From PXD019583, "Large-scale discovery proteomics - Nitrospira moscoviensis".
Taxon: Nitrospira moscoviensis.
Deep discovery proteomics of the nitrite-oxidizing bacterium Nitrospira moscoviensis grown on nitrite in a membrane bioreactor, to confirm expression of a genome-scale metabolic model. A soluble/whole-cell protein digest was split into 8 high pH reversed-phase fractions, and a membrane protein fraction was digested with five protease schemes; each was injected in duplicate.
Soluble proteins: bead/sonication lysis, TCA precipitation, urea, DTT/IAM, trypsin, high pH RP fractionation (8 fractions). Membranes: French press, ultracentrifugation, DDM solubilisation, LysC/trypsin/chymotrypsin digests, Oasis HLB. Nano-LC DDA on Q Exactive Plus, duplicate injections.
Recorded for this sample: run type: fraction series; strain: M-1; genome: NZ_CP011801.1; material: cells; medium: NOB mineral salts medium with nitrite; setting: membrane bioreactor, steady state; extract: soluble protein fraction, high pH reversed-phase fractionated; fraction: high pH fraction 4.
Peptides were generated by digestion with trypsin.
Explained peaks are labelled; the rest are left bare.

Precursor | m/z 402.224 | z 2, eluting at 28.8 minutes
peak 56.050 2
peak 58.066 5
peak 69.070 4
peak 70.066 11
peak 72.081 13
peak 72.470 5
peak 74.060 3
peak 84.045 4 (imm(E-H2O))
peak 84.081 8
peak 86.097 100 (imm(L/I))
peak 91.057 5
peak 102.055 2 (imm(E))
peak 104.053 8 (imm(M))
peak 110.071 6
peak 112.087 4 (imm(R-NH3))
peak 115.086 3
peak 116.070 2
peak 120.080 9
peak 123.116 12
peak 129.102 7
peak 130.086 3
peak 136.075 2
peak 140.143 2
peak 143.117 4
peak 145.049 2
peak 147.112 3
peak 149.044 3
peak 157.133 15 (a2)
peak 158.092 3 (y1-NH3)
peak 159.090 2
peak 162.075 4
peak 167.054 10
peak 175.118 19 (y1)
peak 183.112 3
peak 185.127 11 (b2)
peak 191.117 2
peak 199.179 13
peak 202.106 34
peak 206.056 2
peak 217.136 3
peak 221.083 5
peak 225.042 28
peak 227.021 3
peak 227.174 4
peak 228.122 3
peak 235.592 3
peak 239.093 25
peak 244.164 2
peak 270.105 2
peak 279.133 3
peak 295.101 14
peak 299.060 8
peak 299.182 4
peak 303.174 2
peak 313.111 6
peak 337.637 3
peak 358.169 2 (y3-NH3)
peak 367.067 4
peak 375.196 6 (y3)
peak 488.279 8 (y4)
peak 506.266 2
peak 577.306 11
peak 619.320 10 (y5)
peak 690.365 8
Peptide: IAMLAER
ID confidence: very strong, 99%
PTMs: none
Explained intensity: 37%
Protein match: 4-alpha-glucanotransferase (malQ, A0A0K2G9G5)
Protein positions: 635-641
Observed mass: 802.433 Da